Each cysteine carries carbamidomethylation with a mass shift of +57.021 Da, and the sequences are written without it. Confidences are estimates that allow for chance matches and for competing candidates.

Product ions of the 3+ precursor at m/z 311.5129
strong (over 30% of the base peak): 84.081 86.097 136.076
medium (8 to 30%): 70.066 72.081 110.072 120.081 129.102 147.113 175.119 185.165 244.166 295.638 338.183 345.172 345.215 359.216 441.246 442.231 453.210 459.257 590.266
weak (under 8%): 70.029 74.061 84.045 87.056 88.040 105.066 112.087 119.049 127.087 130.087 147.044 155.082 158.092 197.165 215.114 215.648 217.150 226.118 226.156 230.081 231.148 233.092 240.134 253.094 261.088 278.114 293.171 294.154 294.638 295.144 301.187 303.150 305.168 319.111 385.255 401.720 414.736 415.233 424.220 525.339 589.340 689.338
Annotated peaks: y1 (147.113); y1++ (74.061); y5 (589.340); y6++ (359.216); b4 (441.246); y1-H2O (129.102); y1-NH3 (130.087); y5-CH4SO (525.339); y7-NH3++ (414.736); b4-NH3 (424.220); imm(P) (70.066); imm(V) (72.081); imm(Q-NH3) (84.045); imm(K-NH3) (84.081)
Suggested sequence: SQKPVM[+15.9949]VK
How sure: good
Bonds covered: 4 of 7; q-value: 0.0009; Protein match: Large ribosomal subunit protein eL28 (RPL28, P46779); Position in protein: 120-127; Protein's organism: Homo sapiens

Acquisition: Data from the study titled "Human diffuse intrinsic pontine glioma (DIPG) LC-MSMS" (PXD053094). Sample: Homo sapiens. Sample details: material: anti-Flag immunoprecipitate from whole-cell lysate; extract: Flag affinity pull-down, SDS-PAGE gel bands. Proteolysis was carried out with trypsin. Spectra were acquired by HCD fragmentation; the instrument was Q Exactive HF.